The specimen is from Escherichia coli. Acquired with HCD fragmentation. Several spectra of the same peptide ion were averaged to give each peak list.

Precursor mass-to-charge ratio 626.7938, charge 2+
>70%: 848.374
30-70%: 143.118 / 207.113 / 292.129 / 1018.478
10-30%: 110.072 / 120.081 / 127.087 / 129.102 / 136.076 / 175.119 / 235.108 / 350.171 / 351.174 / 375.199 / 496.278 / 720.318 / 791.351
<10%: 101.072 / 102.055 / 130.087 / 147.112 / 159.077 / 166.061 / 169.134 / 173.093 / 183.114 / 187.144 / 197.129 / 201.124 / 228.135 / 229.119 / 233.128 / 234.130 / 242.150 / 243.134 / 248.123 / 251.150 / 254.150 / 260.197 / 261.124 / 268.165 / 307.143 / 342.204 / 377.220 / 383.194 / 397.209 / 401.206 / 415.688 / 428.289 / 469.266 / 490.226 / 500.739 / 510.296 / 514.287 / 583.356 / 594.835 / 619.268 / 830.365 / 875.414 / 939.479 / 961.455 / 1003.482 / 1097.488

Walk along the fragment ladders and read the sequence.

The precursor appears at m/z 626.7938 with charge 2+; its neutral mass is 1251.573 Da.

Beginning at water plus a proton (19.018), read the y ions from the C-terminus:
y1 175.119: +156.101 = R
y3 375.199: +200.080 = a gap that could be A + E, or C + P
y4 490.226: +115.027 = D
y5 619.268: +129.042 = E
y6 720.318: +101.050 = T
y7 791.351: +71.033 = A
y8 848.374: +57.023 = G
y9 961.455: +113.081 = L/I
y10 1018.478: +57.023 = G
From the last y ion up to MH+: 234.10 = a gap that could be A + Y, or F + S, or H + P

b fragments, read from the N-terminus, starting with one proton (1.007):
b2 235.108: +234.101 = a gap that could be A + Y, or F + S, or H + P
b3 292.129: +57.021 = G

The steps fix {234.101}GLGATED{200.080}R, where a mass stands for residues that they leave open. L stands for leucine or isoleucine, which have the same mass.

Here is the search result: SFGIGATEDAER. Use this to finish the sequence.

The gap of 234.101 is SF, calculated 234.100.
The gap of 200.080 is AE, calculated 200.080.
The peptide's calculated mass is 1251.573 Da.

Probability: 0.99
Explained peaks:
  102.055 imm(E)
  120.081 imm(F)
  173.093 int(AT)
  175.119 y1
  207.113 a2
  228.135 int(GIG)
  235.108 b2
  242.150 int(IGA)
  292.129 b3
  375.199 y3
  415.688 y8-H2O 2+
  490.226 y4
  500.739 y10-H2O 2+
  619.268 y5
  720.318 y6
  791.351 y7
  830.365 y8-H2O
  848.374 y8
  961.455 y9
  1018.478 y10